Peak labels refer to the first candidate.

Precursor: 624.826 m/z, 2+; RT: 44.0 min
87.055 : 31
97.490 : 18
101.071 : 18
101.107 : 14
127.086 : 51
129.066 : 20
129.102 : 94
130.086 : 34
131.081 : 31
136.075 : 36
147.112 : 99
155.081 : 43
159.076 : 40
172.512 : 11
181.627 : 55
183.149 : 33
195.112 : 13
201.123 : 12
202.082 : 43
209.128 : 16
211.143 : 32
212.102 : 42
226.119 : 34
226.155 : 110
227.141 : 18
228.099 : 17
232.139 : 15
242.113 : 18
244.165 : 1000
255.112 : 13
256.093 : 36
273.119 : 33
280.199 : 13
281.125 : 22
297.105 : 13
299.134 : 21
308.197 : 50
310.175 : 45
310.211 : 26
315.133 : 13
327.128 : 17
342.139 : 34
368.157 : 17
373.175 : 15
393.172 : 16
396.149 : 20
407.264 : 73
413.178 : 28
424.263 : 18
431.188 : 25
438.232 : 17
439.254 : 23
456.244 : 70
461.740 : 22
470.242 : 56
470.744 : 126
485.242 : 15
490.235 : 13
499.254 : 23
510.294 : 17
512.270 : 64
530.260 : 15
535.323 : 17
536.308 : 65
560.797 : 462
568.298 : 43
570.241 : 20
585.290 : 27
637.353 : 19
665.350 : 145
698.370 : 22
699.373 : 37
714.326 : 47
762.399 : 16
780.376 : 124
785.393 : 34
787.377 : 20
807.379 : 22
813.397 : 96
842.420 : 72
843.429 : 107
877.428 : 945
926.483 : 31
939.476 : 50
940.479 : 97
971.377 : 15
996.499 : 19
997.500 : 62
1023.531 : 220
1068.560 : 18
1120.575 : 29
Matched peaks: {"y1 +K": 147.112, "y2 +P": 244.165, "y4 +PD": 456.244, "y5 +E": 585.290, "y6 +E": 714.326, "y7 +V": 813.397, "y8 +I": 926.483, "y9 +P": 1023.531, "y9^2+": 512.270, "y10 +P": 1120.575, "y10^2+": 560.797, "b2 +GA": 129.066, "b3 +P": 226.119, "b6 +PIV": 535.323, "y1-H2O": 129.102, "y1-NH3": 130.086, "y2-H2O": 226.155, "y2-NH3": 227.141, "y4-H2O": 438.232, "a2": 101.071, "internal PPI": 308.197, "internal PIV": 310.211, "internal PPIV": 407.264, "internal PIVE": 439.254, "internal PPIVE": 536.308, "internal PIVEE": 568.298, "internal PPIVEE": 665.350, "imm. K": 101.107}
Assignment: GAPPIVEEPDPK
ID confidence: 99%
Modifications: none; Formula: C56H89N13O19; Cleavages seen: 9 of 11; Observed mass: 1247.637 Da; Termini: one end was not made by the enzyme

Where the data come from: Taxonomy: Arabidopsis thaliana. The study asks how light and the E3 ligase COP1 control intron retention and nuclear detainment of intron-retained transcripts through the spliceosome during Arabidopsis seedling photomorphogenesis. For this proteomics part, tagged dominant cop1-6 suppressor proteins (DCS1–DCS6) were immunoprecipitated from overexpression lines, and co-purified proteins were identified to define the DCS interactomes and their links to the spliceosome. Experimental condition: genotype: DCS2 overexpression (YFP tag); treatment: immunoprecipitation bait DCS2 (YFP tag). The peptides result from digestion with trypsin. How were the spectra acquired? On Orbitrap Fusion, using HCD.